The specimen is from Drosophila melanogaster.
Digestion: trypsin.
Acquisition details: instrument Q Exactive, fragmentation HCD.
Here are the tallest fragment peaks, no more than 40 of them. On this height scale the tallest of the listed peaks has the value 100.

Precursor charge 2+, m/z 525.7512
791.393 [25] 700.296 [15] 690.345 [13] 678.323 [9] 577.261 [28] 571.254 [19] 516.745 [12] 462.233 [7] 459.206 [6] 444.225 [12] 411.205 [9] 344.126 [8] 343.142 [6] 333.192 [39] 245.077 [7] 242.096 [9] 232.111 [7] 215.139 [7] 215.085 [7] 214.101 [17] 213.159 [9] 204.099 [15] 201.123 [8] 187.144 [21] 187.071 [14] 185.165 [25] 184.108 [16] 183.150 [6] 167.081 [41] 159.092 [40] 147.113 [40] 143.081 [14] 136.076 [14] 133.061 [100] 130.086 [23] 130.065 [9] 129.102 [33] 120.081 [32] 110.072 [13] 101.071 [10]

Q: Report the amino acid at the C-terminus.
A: Lysine, written K.

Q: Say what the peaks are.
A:
y1 +K: 147.11
y2 +W: 333.19
y3 +E: 462.23
y4 +D: 577.26
y5 +L: 690.35
y6 +T: 791.39
y1-H2O: 129.10
y1-NH3: 130.09
y3-H2O: 444.23
b2-H2O: 242.10
b3-H2O: 343.14
b3-NH3: 344.13
b5-H2O: 571.25
b6-H2O: 700.30
a1: 101.07
a2: 232.11
p-H2O^2: 516.75
internal-TL-CO: 187.14
internal-TL: 215.14
internal-DE: 245.08
internal-TLDE: 459.21
imm. W: 159.09

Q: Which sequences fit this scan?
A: QMTLDEWK, probability 99%

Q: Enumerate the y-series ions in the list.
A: y1, y2, y3, y4, y5 and y6.

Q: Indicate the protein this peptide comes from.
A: FI06040p (CG11844-RB, B5RIY3), residues 256 to 263; number of other genes with the same peptide: 3.

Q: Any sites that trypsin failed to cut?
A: None present.